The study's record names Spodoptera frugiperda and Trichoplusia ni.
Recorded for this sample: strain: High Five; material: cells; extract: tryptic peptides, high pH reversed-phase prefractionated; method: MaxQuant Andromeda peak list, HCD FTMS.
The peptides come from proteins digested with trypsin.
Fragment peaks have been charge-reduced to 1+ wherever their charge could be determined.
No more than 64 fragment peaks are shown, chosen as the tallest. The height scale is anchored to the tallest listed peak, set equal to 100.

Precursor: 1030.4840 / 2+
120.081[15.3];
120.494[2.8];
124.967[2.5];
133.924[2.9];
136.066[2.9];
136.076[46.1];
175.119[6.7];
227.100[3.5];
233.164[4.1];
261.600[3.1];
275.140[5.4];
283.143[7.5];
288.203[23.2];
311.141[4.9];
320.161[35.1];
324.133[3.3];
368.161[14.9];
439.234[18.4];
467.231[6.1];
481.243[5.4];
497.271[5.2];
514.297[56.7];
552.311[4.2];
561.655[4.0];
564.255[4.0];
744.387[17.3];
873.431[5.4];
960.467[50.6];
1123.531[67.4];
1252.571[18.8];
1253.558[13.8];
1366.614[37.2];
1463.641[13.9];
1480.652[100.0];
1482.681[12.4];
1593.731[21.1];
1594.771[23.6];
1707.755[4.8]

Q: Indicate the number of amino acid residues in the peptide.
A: It contains 17 residues.

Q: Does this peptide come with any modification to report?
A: No.

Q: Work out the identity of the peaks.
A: 175.119 y1 +R; 288.203 y2 +L; 514.297 y4 +PE; 744.387 y6 +TE; 873.431 y7 +E; 960.467 y8 +S; 1123.531 y9 +Y; 1252.571 y10 +E; 1366.614 y11 +N; 1480.652 y12 +N; 1593.731 y13 +I; 320.161 b3 +VGY; 467.231 b4 +F; 497.271 y4-NH3; 1463.641 y12-NH3; 439.234 a4; 227.100 internal-EP; 283.143 internal-YF-CO; 311.141 internal-YF; 368.161 internal-GYF; 481.243 internal-GYFI; 120.081 F immonium; 136.076 Y immonium

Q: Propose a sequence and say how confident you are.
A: VGYFINNEYSETEPELR
Match confidence: confident, 99%

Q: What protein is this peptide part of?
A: Histone chaperone asf1 (LOC113508995, A0A7E5X5V5, Trichoplusia ni), residues 109 to 125.